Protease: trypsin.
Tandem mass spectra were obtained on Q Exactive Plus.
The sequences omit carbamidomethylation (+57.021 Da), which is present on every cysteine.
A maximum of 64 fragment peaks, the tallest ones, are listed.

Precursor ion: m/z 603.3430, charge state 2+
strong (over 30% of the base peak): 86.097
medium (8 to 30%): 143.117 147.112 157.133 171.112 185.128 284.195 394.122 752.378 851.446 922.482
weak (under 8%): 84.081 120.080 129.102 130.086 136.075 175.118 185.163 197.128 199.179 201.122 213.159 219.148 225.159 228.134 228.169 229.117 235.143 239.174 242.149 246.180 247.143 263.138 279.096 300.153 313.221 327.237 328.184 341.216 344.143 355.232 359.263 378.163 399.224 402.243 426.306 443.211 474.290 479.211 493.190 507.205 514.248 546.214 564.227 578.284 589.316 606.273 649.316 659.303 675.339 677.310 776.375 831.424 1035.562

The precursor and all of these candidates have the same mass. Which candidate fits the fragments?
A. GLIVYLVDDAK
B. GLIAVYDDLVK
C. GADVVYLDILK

Best fit: B
Matches (b and y ions) = 5 for A, 12 for B and 1 for C.

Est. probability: 0.99
Matched peaks:
84.081,imm(K-NH3)
86.097,imm(L/I)
129.102,y1-H2O
130.086,y1-NH3
136.075,imm(Y)
143.117,a2
147.112,y1
157.133,int(IA-CO)
171.112,b2
185.128,int(IA)
185.163,int(LV-CO)
201.122,int(DL-CO)
213.159,int(LV)
228.169,y2-H2O
229.117,int(DL)
235.143,int(VY-CO)
246.180,y2
263.138,int(VY)
279.096,int(YD)
284.195,b3
327.237,a4
328.184,int(DLV)
344.143,int(DDL)
355.232,b4
359.263,y3
378.163,int(VYD)
394.122,int(YDD)
443.211,int(DDLV)
474.290,y4
493.190,int(VYDD)
507.205,int(YDDL)
589.316,y5
752.378,y6
851.446,y7
922.482,y8
1035.562,y9